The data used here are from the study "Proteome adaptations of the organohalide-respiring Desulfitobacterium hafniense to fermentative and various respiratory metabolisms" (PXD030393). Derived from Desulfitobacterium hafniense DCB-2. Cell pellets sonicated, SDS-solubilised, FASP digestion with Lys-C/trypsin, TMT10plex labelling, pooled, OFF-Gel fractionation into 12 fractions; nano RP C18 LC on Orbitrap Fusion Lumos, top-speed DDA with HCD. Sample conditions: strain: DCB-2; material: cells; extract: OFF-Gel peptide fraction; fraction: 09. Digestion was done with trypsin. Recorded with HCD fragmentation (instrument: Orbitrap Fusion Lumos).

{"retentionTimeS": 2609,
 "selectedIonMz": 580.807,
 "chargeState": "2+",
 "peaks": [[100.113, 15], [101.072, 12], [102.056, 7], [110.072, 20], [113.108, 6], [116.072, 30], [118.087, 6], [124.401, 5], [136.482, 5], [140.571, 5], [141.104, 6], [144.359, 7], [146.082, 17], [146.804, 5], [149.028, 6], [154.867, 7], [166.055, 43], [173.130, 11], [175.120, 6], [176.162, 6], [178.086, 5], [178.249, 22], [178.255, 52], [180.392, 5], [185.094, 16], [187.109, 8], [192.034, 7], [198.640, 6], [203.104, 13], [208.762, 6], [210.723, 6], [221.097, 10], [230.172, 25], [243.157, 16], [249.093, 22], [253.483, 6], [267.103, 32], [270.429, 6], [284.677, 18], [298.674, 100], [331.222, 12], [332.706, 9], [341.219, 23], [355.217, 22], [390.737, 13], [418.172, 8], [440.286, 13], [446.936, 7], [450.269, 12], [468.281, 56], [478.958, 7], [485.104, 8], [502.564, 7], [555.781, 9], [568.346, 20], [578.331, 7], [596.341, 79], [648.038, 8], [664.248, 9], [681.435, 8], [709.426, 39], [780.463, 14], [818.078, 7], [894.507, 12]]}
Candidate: (+229.16)-THQIANTM(+15.99), 99%
Mods: a TMT 6/10/11-plex tag on the N-terminus and oxidation on M8 | Molecular formula: C45[13C]4H82N13[15N]O16S | Backbone bonds with an ion: 7 of 7 | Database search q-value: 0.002 | Protein: Twitching motility protein (Dhaf_3527, B8FQ84) | Protein positions: 299-306 | Organism: Desulfitobacterium hafniense | Neutral mass: 1159.599 Da | Cleavage: one end was not made by the enzyme
Fragment assignments:
596.341 b3
468.281 b2
166.055 y1
709.426 b4
267.103 y2
230.172 whole tag
355.217 b4++
249.093 y2-H2O
568.346 a3
110.072 imm H
780.463 b5
390.737 b5++
203.104 y2-CH4SO
440.286 a2
450.269 b2-H2O
331.222 b1
894.507 b6
101.072 imm Q
681.435 a4
578.331 b3-H2O
102.056 y1-CH4SO